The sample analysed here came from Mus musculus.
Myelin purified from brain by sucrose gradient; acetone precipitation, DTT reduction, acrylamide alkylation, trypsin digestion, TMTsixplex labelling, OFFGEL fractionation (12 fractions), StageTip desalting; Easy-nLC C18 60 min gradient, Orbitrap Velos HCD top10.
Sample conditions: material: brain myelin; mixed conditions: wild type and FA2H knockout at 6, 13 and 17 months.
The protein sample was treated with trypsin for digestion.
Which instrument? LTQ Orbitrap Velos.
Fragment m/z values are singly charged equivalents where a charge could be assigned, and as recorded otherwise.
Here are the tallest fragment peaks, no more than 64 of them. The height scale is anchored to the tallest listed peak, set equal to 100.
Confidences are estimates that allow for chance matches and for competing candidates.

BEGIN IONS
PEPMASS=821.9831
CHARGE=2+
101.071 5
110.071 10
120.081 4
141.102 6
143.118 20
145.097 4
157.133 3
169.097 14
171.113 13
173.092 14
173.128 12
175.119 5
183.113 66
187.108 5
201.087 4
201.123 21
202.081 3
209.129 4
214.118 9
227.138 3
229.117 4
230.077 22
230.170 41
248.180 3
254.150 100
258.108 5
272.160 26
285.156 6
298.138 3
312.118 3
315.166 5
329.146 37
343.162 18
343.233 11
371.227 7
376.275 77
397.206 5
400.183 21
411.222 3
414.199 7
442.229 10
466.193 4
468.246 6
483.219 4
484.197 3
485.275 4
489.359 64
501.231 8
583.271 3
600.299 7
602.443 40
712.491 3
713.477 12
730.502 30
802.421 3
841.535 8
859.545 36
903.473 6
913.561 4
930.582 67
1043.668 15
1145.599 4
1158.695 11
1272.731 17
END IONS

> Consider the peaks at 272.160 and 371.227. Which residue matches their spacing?
Between the peaks lies a gap of 99.067, matching valine (V), for which the residue mass is 99.068.

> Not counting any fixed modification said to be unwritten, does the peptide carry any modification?
Yes. Reportable: a TMT 6/10/11-plex tag on K13.

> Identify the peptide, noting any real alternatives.
VTAVNDIAEQLLK[TMT6plex]
Conf.: secure

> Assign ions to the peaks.
101.071 is imm. Q | 143.118 is int. AV-CO | 145.097 is int. TA-CO | 171.113 is int. AV | 173.092 is int. TA | 173.128 is a2 | 183.113 is b2-H2O | 201.087 is int. AE | 201.123 is b2 | 202.081 is int. ND-CO | 214.118 is int. VN | 229.117 is int. DI | 230.077 is int. ND | 230.170 is whole tag | 254.150 is b3-H2O | 258.108 is int. EQ | 272.160 is b3 | 285.156 is int. AVN | 329.146 is int. VND | 343.162 is int. NDI | 343.233 is a4 | 371.227 is b4 | 376.275 is y1 | 400.183 is int. AVND | 414.199 is int. NDIA | 442.229 is int. VNDI | 468.246 is b5-NH3 | 485.275 is b5 | 489.359 is y2 | 583.271 is b6-NH3 | 600.299 is b6 | 602.443 is y3 | 712.491 is y4-H2O | 713.477 is y4-NH3 | 730.502 is y4 | 841.535 is y5-H2O | 859.545 is y5 | 913.561 is y6-NH3 | 930.582 is y6 | 1043.668 is y7 | 1158.695 is y8 | 1272.731 is y9

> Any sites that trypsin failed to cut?
Zero missed sites.

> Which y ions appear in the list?
y1, y2, y3, y4, y5, y6, y7, y8 and y9.